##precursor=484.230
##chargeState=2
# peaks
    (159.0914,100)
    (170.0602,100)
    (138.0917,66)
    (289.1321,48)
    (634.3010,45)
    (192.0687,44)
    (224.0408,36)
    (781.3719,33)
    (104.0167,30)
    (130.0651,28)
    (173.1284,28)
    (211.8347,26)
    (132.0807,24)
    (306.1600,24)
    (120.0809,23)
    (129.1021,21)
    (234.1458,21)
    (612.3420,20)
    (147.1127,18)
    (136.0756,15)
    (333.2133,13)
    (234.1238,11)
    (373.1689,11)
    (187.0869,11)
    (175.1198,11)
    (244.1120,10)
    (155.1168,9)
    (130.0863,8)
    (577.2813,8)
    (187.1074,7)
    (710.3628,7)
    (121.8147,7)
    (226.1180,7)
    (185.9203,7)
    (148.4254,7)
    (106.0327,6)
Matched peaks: y1 +K 147.1127; y2 +S 234.1458; y3 +V 333.2133; y5 +ED 577.2813; y6 +G 634.3010; y7 +F 781.3719; y1-H2O 129.1021; y1-NH3 130.0863; b3-H2O 373.1689; a2 306.1600; F immonium 120.0809; W immonium 159.0914
Interpretation: WFGEDVSK
Certainty: 99%
Competing matches: none found
Modified residues: none; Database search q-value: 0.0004; Taxon: Bacillus subtilis; Neutral mass: 966.445 Da; Order not fixed by the main ion series: E4-D5

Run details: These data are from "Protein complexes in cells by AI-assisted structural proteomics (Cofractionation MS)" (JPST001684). Sample origin: Bacillus subtilis subsp. subtilis str. 168. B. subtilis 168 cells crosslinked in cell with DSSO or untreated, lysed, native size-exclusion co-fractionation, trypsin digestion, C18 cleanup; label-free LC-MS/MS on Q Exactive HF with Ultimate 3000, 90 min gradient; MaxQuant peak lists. Experimental condition: strain: 168. Protein digestion was performed with trypsin.